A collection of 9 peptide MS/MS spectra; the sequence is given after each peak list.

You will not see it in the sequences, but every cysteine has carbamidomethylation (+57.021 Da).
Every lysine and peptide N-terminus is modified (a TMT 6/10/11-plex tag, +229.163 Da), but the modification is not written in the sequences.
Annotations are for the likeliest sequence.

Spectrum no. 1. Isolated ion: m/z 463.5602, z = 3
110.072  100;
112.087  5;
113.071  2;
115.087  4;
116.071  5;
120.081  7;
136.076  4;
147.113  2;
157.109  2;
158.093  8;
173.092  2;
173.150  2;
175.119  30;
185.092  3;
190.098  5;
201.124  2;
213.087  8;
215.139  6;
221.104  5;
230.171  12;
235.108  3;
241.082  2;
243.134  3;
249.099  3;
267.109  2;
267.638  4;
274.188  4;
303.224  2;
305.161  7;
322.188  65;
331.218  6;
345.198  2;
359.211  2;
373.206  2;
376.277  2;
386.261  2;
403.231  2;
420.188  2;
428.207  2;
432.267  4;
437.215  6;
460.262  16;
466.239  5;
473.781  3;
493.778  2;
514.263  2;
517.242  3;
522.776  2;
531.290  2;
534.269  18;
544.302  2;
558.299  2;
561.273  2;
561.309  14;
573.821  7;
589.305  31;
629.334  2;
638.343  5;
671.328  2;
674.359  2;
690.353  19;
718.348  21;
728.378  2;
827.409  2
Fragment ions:
175.12: y(1)
322.19: y(2)
437.22: y(3)
534.27: y(4)
267.64: y(4)^2
671.33: y(5)
331.22: b(1)
460.26: b(2)
589.31: b(3)
718.35: b(4)
428.21: b(5)^2
157.11: y(1)-H2O
158.09: y(1)-NH3
305.16: y(2)-NH3
420.19: y(3)-NH3
517.24: y(4)-NH3
303.22: a(1)
432.27: a(2)
561.31: a(3)
690.35: a(4)
185.09: int PD-CO
213.09: int PD
249.10: int EH-H2O
267.11: int EH
110.07: immonium H
112.09: immonium R-NH3
120.08: immonium F
230.17: whole tag
ID: TEEEHPDFR (0.99)

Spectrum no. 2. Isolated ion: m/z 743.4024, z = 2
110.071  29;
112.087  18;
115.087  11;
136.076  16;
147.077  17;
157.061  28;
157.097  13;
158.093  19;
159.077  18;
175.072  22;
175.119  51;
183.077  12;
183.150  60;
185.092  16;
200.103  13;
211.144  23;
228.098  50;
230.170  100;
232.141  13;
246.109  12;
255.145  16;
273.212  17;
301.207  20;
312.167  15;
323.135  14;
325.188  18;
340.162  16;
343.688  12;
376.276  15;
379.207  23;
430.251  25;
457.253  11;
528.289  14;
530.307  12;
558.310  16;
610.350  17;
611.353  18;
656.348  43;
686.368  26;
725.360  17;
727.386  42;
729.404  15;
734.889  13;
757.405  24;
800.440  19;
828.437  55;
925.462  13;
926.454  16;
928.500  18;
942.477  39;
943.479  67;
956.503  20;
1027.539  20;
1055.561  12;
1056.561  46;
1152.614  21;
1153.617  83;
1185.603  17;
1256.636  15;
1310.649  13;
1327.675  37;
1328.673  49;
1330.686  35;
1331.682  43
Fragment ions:
175.12: y(1)
232.14: y(2)
530.31: y(5)
729.40: y(7)
800.44: y(8)
928.50: y(9)
1056.56: y(10)
1185.60: y(11)
301.21: b(1)
430.25: b(2)
558.31: b(3)
686.37: b(4)
757.41: b(5)
828.44: b(6)
956.50: b(7)
1027.54: b(8)
158.09: y(1)-NH3
273.21: a(1)
734.89: parent-NH3^2
112.09: immonium R-NH3
230.17: whole tag
ID: AEQQAAQAVQGR (0.99)

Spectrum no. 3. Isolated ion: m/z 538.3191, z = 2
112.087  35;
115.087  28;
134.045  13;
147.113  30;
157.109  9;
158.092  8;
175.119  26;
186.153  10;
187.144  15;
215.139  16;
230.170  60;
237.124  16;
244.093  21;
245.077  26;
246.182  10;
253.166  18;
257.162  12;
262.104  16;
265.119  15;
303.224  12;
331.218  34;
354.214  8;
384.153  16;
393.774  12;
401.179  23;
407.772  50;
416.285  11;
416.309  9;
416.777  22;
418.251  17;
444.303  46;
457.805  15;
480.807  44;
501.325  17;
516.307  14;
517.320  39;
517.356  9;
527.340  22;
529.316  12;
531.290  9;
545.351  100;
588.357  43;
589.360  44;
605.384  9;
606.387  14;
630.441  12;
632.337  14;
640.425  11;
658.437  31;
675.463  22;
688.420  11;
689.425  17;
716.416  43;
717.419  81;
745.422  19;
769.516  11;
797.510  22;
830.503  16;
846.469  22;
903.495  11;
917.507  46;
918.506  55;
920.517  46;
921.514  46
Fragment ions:
134.05: y(1)
262.10: y(2)
531.29: y(4)
632.34: y(5)
745.42: y(6)
331.22: b(1)
444.30: b(2)
545.35: b(3)
658.44: b(4)
407.77: b(5)^2
244.09: y(2)-H2O
245.08: y(2)-NH3
401.18: y(3)-NH3
527.34: b(3)-H2O
640.43: b(4)-H2O
797.51: b(5)-NH3
303.22: a(1)
416.31: a(2)
517.36: a(3)
630.44: a(4)
529.32: parent-H2O^2
112.09: immonium R-NH3
230.17: whole tag
ID: TLTLRQD (0.99)

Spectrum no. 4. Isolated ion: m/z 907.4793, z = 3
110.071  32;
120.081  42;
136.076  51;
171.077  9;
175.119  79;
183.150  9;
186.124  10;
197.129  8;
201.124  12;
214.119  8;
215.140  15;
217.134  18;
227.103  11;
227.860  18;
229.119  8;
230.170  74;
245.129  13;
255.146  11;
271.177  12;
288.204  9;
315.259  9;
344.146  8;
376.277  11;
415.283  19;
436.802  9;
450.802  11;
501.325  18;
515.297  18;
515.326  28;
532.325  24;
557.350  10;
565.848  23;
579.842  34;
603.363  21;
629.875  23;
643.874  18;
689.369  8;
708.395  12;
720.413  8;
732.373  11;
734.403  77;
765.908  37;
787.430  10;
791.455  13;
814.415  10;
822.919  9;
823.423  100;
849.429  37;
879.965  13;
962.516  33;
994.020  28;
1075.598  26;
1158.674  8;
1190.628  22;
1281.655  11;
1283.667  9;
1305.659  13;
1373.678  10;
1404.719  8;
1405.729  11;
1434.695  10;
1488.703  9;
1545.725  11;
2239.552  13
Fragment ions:
175.12: y(1)
288.20: y(2)
532.33: y(4)
603.36: y(5)
734.40: y(6)
849.43: y(7)
962.52: y(8)
1075.60: y(9)
1190.63: y(10)
1305.66: y(11)
1434.70: y(12)
415.28: b(3)^2
450.80: b(4)^2
515.33: b(5)^2
1158.67: b(6)
579.84: b(6)^2
643.87: b(7)^2
708.40: b(8)^2
765.91: b(9)^2
823.42: b(10)^2
879.97: b(11)^2
994.02: b(13)^2
271.18: y(2)-NH3
515.30: y(4)-NH3
1545.73: y(13)-NH3
814.42: b(10)-H2O^2
315.26: a(1)
201.12: int DL-CO
217.13: int PF-CO
229.12: int DL
245.13: int PF
344.15: int DDL
120.08: immonium F
230.17: whole tag
ID: LKEAEEQEDDLLDMAPFLR (0.99)

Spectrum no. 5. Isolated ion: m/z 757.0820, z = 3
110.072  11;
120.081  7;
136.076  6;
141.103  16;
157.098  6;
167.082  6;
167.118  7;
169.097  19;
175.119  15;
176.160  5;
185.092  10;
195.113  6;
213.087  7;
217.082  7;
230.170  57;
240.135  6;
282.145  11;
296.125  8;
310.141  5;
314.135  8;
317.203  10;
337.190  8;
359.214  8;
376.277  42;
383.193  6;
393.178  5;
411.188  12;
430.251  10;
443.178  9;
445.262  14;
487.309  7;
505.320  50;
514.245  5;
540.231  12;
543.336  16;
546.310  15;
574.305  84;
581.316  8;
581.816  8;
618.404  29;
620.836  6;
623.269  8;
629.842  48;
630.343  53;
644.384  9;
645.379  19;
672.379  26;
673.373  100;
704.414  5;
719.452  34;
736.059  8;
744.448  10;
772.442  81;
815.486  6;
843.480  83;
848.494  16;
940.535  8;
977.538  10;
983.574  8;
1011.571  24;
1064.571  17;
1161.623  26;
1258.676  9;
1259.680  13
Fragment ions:
376.28: y(1)
505.32: y(2)
618.40: y(3)
719.45: y(4)
848.49: y(5)
977.54: y(6)
1064.57: y(7)
1161.62: y(8)
581.32: y(8)^2
1258.68: y(9)
629.84: y(9)^2
317.20: b(1)
445.26: b(2)
574.31: b(3)
673.37: b(4)
772.44: b(5)
843.48: b(6)
940.54: b(7)
1011.57: b(8)
487.31: y(2)-H2O
620.84: y(9)-H2O^2
546.31: a(3)
645.38: a(4)
744.45: a(5)
815.49: a(6)
983.57: a(8)
141.10: int AP-CO
157.10: int PS-CO
167.08: int PS-H2O
167.12: int PP-CO
169.10: int AP
185.09: int PS
195.11: int PP
217.08: int SE
240.14: int APA
282.15: int PPS
296.13: int PSE-H2O
314.14: int PSE
337.19: int APAP
411.19: int PPSE
443.18: int PSEE
540.23: int PPSEE
230.17: whole tag
581.82: y(8)^2 isotope
630.34: y(9)^2 isotope
1259.68: y(9) isotope
ID: SQEVVAPAPPSEETLEK (0.99)

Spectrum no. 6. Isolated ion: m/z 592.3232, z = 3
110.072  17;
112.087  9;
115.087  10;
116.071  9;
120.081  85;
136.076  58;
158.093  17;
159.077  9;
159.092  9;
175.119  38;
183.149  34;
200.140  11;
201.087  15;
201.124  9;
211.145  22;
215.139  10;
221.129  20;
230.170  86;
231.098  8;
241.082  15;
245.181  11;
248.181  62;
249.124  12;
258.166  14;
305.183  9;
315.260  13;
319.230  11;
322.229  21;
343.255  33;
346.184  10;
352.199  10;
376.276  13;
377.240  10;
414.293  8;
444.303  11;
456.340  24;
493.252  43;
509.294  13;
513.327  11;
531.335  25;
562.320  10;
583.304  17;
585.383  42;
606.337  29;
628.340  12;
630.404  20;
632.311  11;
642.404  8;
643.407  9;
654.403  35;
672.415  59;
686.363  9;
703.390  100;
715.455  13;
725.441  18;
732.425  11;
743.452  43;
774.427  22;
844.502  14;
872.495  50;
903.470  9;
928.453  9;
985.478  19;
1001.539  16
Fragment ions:
175.12: y(1)
346.18: y(3)
493.25: y(4)
606.34: y(5)
703.39: y(6)
352.20: y(6)^2
774.43: y(7)
903.47: y(8)
343.26: b(1)
456.34: b(2)
585.38: b(3)
672.42: b(4)
743.45: b(5)
872.50: b(6)
1001.54: b(7)
158.09: y(1)-NH3
686.36: y(6)-NH3
654.40: b(4)-H2O
725.44: b(5)-H2O
315.26: a(1)
715.46: a(5)
844.50: a(6)
159.08: int SA
183.15: int PL-CO
201.09: int AE
211.15: int PL
112.09: immonium R-NH3
120.08: immonium F
230.17: whole tag
ID: ILESAEEAPLFNGR (0.99)

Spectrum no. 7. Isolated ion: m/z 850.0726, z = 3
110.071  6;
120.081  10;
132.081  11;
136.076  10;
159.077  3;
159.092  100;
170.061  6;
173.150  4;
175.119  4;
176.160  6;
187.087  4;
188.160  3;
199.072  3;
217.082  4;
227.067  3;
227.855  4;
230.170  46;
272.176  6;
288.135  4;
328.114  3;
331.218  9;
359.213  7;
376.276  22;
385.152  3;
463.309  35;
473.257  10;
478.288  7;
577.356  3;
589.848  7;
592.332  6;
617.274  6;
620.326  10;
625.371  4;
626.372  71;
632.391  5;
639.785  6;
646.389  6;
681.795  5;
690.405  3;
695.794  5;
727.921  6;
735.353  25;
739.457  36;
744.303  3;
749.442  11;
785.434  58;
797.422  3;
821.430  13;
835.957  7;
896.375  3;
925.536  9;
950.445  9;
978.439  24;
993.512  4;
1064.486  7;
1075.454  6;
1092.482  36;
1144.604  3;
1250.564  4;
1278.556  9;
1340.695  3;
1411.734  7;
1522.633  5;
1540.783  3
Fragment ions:
376.28: y(1)
463.31: y(2)
626.37: y(3)
739.46: y(4)
925.54: y(5)
359.21: b(1)
473.26: b(2)
620.33: b(3)
735.35: b(4)
978.44: b(6)
1092.48: b(7)
1278.56: b(8)
1522.63: b(10)
1075.45: b(7)-NH3
331.22: a(1)
592.33: a(3)
950.45: a(6)
1064.49: a(7)
1250.56: a(8)
199.07: int DT-H2O
217.08: int DT
288.14: int TW
120.08: immonium F
136.08: immonium Y
159.09: immonium W
230.17: whole tag
ID: ENFDNENWEDTWIYSK (0.99)

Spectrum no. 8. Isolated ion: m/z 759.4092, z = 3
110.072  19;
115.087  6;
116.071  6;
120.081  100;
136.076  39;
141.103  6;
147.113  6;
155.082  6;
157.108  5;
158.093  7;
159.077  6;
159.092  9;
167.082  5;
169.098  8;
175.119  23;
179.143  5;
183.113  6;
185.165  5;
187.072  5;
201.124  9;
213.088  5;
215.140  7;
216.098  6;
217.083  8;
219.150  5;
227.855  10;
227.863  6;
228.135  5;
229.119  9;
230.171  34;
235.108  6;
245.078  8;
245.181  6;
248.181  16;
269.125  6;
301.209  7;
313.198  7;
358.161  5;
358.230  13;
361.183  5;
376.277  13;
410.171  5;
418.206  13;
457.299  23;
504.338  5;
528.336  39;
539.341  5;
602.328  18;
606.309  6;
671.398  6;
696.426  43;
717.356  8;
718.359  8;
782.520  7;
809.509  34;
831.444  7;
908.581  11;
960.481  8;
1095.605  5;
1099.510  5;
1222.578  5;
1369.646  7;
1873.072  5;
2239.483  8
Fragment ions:
175.12: y(1)
361.18: y(3)
418.21: y(4)
602.33: y(6)
717.36: y(7)
358.23: b(1)
457.30: b(2)
528.34: b(3)
696.43: b(5)
809.51: b(6)
908.58: b(7)
157.11: y(1)-H2O
158.09: y(1)-NH3
141.10: int AP-CO
159.08: int DA-CO
169.10: int AP
187.07: int DA
201.12: int ID-CO
217.08: int DE-CO
228.14: int IGG
229.12: int ID
245.08: int DE
358.16: int DEI
410.17: int FFD
120.08: immonium F
230.17: whole tag
ID: QVAPAIVFFDEIDAIGGER (0.99)

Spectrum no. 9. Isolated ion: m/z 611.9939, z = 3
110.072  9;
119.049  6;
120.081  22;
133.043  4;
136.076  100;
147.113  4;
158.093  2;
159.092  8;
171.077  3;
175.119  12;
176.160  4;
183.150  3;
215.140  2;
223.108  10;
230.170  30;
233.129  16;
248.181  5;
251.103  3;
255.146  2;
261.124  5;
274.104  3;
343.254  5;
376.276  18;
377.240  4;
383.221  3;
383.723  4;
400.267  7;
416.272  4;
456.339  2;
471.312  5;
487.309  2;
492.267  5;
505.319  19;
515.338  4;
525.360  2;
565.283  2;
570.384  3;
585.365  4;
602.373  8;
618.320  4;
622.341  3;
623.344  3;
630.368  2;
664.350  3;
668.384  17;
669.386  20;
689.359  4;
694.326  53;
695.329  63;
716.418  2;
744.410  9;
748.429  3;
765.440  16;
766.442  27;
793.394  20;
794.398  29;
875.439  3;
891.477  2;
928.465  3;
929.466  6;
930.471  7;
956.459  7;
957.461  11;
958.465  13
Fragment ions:
376.28: y(1)
505.32: y(2)
668.38: y(3)
765.44: y(4)
383.22: y(4)^2
377.24: b(1)
492.27: b(2)
694.33: b(4)
793.39: b(5)
956.46: b(6)
487.31: y(2)-H2O
928.47: a(6)
233.13: int PY-CO
261.12: int PY
120.08: immonium F
136.08: immonium Y
230.17: whole tag
ID: FDSDVYLPYEK (0.99)

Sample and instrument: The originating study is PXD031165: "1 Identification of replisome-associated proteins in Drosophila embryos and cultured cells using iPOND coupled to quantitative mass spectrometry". Sample origin: Drosophila melanogaster. Experimental condition: extract: iPOND streptavidin pull-down of EdU-labelled nascent chromatin; multiplexed conditions: EdU pulse and thymidine chase replicates. Enzyme: trypsin. Fragmentation was done with HCD.